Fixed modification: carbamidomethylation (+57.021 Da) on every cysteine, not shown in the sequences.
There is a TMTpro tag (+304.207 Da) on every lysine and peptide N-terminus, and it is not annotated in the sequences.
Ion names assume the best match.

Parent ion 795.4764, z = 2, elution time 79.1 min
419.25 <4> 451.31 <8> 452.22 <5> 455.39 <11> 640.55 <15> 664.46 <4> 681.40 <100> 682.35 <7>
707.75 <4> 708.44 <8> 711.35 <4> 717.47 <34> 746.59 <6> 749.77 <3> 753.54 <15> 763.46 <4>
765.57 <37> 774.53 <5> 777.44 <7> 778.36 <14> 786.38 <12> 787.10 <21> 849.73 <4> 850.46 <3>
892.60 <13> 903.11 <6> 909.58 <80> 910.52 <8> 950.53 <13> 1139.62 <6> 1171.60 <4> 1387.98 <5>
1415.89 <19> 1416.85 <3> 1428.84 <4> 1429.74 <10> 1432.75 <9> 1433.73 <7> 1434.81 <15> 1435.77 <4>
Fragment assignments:
640.55 → y6+
909.58 → y8+
455.39 → y8++
1171.60 → y10+
419.25 → b1+
681.40 → b3+
950.53 → b5+
1415.89 → b10+
708.44 → b10++
892.60 → y8-NH3+
664.46 → b3-NH3+
777.44 → b4-NH3+
1387.98 → a10+
786.38 → p-H2O++
682.35 → b3+ isotope
910.52 → y8+ isotope
1416.85 → b10+ isotope
Top hit: NFDLRPGVIVR
Assignment confidence: 90%
Close rivals: -
Mods: only the fixed ones
Formula: C66[13C]7H121N19[15N]2O18
Bonds covered: 4 of 10
Observed mass: 1588.938 Da
Order taken from the database: F2-D3, L4-R5, P6-V10

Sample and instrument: The sample was taken from Mus musculus. Recorded for this sample: material: liver; mixed channels: liver from 8 mouse strains (129S1/SvImJ, A/J, C57BL/6J, CAST/EiJ, NOD/ShiLtJ, NZO/HlLtJ, PWK/PhJ, WSB/EiJ). Protease: trypsin. Spectra from Orbitrap Eclipse, fragmentation method CID. Expect fragment mass errors of up to 0.5 m/z.